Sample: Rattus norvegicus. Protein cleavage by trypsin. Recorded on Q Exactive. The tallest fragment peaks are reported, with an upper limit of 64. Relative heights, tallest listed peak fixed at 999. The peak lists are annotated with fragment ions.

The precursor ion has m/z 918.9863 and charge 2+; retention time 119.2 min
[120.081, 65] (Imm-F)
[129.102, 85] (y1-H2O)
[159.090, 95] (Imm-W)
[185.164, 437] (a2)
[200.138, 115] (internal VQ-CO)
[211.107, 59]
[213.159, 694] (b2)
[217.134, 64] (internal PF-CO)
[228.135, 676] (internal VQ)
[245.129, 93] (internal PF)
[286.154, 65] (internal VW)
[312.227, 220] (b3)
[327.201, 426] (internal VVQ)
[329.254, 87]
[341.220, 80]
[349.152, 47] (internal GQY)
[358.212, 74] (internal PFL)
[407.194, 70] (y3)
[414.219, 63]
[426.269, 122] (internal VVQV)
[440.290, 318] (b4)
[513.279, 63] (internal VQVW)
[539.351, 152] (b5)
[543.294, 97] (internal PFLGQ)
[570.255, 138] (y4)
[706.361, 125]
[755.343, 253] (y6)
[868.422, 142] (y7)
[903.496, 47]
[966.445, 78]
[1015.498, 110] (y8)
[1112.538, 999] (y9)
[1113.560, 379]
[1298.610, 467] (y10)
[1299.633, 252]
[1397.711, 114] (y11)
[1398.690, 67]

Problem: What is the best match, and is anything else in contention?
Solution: {"IVVQVWPFLGQYMEK": "99%"}

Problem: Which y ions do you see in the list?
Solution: y3, y4, y6, y7, y8, y9, y10 and y11.

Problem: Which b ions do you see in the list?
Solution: b2, b3, b4 and b5.

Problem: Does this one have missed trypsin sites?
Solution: Zero missed sites.